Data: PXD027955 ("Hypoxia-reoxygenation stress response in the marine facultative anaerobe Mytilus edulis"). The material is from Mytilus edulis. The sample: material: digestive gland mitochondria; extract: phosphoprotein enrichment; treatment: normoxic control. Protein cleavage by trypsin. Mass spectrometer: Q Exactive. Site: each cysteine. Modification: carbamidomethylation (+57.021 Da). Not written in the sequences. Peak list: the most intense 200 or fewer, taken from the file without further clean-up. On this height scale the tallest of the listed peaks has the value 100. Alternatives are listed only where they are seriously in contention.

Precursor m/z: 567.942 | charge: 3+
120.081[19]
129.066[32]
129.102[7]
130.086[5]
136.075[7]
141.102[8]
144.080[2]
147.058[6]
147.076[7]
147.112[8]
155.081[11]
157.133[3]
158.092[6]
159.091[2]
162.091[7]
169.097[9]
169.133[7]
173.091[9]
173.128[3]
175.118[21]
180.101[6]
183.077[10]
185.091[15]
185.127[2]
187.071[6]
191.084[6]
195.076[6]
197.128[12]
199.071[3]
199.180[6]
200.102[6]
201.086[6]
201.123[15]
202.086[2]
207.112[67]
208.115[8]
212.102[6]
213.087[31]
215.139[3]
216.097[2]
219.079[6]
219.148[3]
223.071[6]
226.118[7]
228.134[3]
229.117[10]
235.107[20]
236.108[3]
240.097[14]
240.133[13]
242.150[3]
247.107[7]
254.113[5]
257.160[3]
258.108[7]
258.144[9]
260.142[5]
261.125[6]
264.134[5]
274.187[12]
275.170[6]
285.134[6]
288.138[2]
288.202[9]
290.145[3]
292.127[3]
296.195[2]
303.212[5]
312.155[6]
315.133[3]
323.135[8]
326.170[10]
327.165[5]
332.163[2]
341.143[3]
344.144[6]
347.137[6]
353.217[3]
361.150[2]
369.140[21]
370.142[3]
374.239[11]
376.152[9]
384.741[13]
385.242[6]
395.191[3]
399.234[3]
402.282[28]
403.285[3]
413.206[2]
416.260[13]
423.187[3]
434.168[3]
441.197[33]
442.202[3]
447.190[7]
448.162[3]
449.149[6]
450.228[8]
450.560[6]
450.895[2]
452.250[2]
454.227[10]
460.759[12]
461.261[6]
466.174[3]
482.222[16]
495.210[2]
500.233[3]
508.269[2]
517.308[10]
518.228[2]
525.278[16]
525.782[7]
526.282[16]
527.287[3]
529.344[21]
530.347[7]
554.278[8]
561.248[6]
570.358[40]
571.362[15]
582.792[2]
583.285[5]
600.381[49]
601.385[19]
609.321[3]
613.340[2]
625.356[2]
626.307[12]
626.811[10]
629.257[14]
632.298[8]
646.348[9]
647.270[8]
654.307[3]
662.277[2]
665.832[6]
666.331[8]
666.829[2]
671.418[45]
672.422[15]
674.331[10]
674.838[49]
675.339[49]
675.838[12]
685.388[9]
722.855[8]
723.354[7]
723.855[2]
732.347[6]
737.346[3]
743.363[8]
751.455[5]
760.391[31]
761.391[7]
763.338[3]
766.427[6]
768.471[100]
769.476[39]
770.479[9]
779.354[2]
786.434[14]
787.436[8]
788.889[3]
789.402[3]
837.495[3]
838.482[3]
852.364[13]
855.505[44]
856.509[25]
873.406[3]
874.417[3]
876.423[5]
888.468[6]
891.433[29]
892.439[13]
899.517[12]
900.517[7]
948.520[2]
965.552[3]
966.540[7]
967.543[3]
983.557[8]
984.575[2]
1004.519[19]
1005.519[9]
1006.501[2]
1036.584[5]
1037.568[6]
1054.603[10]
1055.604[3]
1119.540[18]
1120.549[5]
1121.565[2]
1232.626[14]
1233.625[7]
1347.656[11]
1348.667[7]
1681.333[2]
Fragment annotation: 760.39 y6, 891.43 y7, 402.28 y3, 1004.52 y8, 1119.54 y9, 240.10 b2-H2O, 1232.63 y10, 892.44 y7 M+1, 1347.66 y11, 674.33 y11^2, 517.31 y4, 646.35 y5, 1005.52 y8 M+1, 743.36 y6-NH3, 722.86 y12^2, 147.11 y1, 761.39 y6 M+1, 258.11 b2, 129.10 y1-H2O, 1233.63 y10 M+1, 1348.67 y11 M+1, 723.35 y12^2 M+1, 327.17 a3, 130.09 y1-NH3, 303.21 y2, 1120.55 y9 M+1, 403.29 y3 M+1, 723.86 y12^2 M+2
Interpretation: EQPDLDLMNEDVRK (99%)
Modifications: none
Explained intensity: 16%
Bonds covered: 12 of 13
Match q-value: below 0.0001
Measured neutral mass: 1700.804 Da
Order not fixed by the main ion series: E1-Q2
Likely interfering peptide: SFLTDPVVQK (2+, m/z 567.31): 235.11 b2, 275.17 y2, 374.24 y3, 570.36 y5, 685.39 y6, 786.43 y7, 899.52 y8